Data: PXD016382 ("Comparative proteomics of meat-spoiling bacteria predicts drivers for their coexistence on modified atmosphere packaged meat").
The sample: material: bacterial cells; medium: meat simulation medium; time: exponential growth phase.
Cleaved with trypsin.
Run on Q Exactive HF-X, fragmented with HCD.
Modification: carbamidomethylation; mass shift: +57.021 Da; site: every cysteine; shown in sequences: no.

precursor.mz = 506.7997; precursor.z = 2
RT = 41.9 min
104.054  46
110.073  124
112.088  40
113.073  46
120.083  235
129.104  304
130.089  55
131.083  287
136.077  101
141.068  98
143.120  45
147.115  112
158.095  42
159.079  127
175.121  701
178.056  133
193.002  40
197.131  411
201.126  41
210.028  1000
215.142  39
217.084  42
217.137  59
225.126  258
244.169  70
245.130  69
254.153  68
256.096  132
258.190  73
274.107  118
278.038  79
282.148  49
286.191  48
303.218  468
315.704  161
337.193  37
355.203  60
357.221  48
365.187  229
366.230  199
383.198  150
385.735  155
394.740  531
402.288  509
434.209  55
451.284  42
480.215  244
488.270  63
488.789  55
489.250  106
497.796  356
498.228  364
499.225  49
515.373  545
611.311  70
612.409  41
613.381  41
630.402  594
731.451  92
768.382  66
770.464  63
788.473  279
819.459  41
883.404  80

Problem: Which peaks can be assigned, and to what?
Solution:
mz,ion
175.121,y1
303.218,y2
402.288,y3
515.373,y4
258.190,y4(2+)
630.402,y5
315.704,y5(2+)
731.451,y6
366.230,y6(2+)
788.473,y7
394.740,y7(2+)
451.284,y8(2+)
225.126,b2
282.148,b3
383.198,b4
498.228,b5
611.311,b6
158.095,y1-17
286.191,y2-17
613.381,y5-17
357.221,y6-18(2+)
770.464,y7-18
385.735,y7-18(2+)
365.187,b4-18
480.215,b5-18
197.131,a2
254.153,a3
355.203,a4
497.796,parent-18(2+)
131.083,internal GT-28
141.068,internal GT-18
159.079,internal GT
217.084,internal TD
256.096,internal GTD-18
274.107,internal GTD
112.088,immonium R-17

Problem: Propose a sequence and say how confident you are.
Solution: [-17.0265]-QLGTDLVKR
ID confidence: high, 99%

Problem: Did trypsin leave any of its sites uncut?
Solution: Number missed: 1, directly after K8.